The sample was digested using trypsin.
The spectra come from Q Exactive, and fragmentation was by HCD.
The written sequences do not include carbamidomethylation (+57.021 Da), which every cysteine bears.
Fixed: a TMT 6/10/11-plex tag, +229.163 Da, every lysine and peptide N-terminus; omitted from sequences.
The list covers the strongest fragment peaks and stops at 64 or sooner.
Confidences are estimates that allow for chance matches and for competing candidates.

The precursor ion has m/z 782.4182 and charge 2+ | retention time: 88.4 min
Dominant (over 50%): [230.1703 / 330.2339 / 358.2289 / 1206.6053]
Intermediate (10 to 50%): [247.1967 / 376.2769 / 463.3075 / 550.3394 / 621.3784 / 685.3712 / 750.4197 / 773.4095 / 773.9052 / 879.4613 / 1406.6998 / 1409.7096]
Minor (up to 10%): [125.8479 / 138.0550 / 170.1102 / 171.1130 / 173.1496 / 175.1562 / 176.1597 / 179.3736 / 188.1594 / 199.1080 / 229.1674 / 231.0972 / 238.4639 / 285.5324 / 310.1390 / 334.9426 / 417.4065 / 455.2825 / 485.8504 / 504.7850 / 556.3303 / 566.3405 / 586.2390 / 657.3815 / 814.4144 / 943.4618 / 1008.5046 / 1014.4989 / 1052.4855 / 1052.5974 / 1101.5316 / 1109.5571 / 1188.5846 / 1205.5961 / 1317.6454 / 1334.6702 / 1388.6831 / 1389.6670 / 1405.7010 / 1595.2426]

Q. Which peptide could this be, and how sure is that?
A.
- QPTEEEASSK - firm, 99%

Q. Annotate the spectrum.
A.
  376.28 y1 +K
  463.31 y2 +S
  550.34 y3 +S
  621.38 y4 +A
  750.42 y5 +E
  879.46 y6 +E
  1008.50 y7 +E
  1109.56 y8 +T
  1206.61 y9 +P
  358.23 b1 +Q
  455.28 b2 +P
  556.33 b3 +T
  685.37 b4 +E
  814.41 b5 +E
  943.46 b6 +E
  1014.50 b7 +A
  1101.53 b8 +S
  1188.58 y9-H2O
  330.23 a1
  657.38 a4
  773.41 prec-H2O^2
  773.91 prec-NH3^2
  171.11 internal PT-CO
  199.11 internal PT
  231.10 internal TE
  586.24 internal PTEEE
  230.17 tag ion

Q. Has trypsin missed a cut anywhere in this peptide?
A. No site was missed.